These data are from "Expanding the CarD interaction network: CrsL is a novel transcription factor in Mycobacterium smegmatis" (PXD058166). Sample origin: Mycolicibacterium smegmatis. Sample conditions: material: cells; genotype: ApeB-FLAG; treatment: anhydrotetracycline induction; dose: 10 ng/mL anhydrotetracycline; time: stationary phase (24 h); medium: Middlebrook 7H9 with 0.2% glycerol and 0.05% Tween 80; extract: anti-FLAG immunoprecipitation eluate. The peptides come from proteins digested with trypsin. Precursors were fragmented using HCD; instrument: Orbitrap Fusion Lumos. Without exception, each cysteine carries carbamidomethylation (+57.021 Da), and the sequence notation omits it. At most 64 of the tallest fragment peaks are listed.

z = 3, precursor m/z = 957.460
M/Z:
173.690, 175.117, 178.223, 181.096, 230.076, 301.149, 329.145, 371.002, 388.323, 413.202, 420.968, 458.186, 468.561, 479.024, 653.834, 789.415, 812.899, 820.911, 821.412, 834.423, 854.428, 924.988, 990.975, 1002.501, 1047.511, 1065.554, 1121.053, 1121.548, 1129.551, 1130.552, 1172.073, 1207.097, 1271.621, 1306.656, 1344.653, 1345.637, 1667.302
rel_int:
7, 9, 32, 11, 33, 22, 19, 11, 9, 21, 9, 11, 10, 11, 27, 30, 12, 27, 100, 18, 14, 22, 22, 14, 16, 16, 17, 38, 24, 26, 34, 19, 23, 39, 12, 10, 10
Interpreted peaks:
834.423: y8
1306.656: y12
653.834: y12²⁺
854.428: y16²⁺
990.975: y19²⁺
1047.511: y20²⁺
1121.053: y21²⁺
1207.097: y23²⁺
1271.621: y24²⁺
230.076: b3
329.145: b4
458.186: b5
301.149: a4
1121.548: y21²⁺ 13C
Potential peptides:
  DGGVEATFISADGTKDPEFVKQAGESSK (90%)
Explained intensity: 40% | Bonds covered: 9 of 27 | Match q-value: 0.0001 | Residues the ladder does not order: D1-G3, A6-T7, S10-D12, G13-D16, P17-V20, K21-K28